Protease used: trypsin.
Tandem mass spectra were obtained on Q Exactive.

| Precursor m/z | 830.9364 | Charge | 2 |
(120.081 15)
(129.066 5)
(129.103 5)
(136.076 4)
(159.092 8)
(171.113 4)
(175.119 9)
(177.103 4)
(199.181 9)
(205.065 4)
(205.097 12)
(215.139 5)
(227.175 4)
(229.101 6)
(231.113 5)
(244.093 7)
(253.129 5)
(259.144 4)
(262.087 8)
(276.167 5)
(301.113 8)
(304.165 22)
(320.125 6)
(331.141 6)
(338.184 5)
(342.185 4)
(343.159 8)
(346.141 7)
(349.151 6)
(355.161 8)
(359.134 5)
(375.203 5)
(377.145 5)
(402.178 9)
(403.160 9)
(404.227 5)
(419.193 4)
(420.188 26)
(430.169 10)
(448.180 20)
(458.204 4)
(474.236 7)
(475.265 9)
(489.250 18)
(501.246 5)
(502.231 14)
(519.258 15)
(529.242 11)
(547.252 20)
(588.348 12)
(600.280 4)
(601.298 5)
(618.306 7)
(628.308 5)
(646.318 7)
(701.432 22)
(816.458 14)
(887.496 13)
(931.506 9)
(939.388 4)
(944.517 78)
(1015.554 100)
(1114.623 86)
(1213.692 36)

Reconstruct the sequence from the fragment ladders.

Neutral mass 1659.858 Da (precursor m/z 830.9364, 2+).

y series from the C-terminal end, starting value H2O + H+ (19.018):
y1 175.119: +156.101 = R
y2 276.167: +101.048 = T
y3 404.227: +128.060 = Q
y4 475.265: +71.038 = A
y5 588.348: +113.083 = L/I
y6 701.432: +113.084 = L/I
y7 816.458: +115.026 = D
y8 887.496: +71.038 = A
y9 944.517: +57.021 = G
y10 1015.554: +71.037 = A
y11 1114.623: +99.069 = V
y12 1213.692: +99.069 = V
Last y ion to MH+: 447.17 = a stretch that the mass alone does not identify

Here is the b series, read from the N-terminus and starting from a proton (1.007):
b? 129.066: +128.059 = tentatively Q, or A + G, order unknown
b? 244.093: +115.027 = D
b? 301.113: +57.020 = G
b? 448.180: +147.067 = F
b? 547.252: +99.072 = V
b? 646.318: +99.066 = V

Sequence with mass gaps: [128.059]DGFVVAGADLLAQTR. L is written for L/I.

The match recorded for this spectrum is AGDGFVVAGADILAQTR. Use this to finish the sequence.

AG weighs 128.059, for the gap of 128.059.
Calculated mass 1659.858 Da; observed 1659.858 Da.

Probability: 99%
Fragment annotation:
- 120.081: immonium F
- 129.066: b2
- 171.113: internal-VA
- 175.119: y1
- 177.103: internal-GF-CO
- 199.181: internal-IL-CO
- 205.097: internal-GF
- 227.175: internal-IL
- 244.093: b3
- 259.144: y2-NH3
- 276.167: y2
- 301.113: b4
- 304.165: internal-GFV
- 320.125: internal-DGF
- 377.145: internal-GDGF
- 404.227: y3
- 419.193: internal-DGFV
- 420.188: a5
- 430.169: b5-H2O
- 448.180: b5
- 475.265: y4
- 519.258: a6
- 529.242: b6-H2O
- 547.252: b6
- 588.348: y5
- 628.308: b7-H2O
- 646.318: b7
- 701.432: y6
- 816.458: y7
- 887.496: y8
- 944.517: y9
- 1015.554: y10
- 1114.623: y11
- 1213.692: y12